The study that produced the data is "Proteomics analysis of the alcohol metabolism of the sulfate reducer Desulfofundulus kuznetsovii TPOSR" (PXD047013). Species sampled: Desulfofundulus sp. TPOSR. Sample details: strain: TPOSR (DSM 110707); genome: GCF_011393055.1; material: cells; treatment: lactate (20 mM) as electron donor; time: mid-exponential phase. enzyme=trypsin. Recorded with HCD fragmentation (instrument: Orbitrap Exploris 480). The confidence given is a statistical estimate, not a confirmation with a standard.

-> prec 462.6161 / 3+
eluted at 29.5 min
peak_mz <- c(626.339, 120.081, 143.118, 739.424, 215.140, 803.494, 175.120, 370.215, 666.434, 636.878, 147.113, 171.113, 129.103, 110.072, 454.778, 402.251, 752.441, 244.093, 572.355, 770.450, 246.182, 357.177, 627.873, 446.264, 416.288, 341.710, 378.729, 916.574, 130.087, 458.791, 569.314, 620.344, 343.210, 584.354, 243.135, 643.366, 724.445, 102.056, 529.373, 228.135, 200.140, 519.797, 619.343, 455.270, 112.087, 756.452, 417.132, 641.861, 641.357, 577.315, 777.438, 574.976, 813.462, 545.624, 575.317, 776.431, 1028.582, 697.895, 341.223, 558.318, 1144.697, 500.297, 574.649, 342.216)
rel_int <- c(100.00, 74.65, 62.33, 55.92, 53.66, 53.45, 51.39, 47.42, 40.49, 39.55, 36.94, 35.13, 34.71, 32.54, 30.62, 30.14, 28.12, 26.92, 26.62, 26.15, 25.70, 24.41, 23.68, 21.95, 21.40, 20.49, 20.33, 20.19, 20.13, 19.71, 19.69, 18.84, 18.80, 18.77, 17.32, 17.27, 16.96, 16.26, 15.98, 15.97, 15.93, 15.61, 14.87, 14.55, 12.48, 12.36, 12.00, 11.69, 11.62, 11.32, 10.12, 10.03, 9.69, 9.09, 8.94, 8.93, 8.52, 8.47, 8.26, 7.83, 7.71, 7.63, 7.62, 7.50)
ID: IENLIHHIGIVK 99%
PTMs: none
Elemental formula: C64H108N18O16
Theoretical neutral mass: 1384.8191 Da
Explained intensity: 36%
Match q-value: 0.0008
Protein: Formate--tetrahydrofolate ligase (fhs, A0A1M6DXT7)
Cleavage: one end was not made by the enzyme
Order not fixed by the main ion series: G9-I10
Peak annotations:
  102.056 imm(E)
  110.072 imm(H)
  129.103 y1-H2O
  130.087 y1-NH3
  147.113 y1
  215.140 a2
  243.135 b2
  246.182 y2
  357.177 b3
  402.251 y7^2+
  416.288 y4
  458.791 y8^2+
  529.373 y5
  572.355 y10^2+
  627.873 y11-H2O^2+
  636.878 y11^2+
  666.434 y6
  803.494 y7
  916.574 y8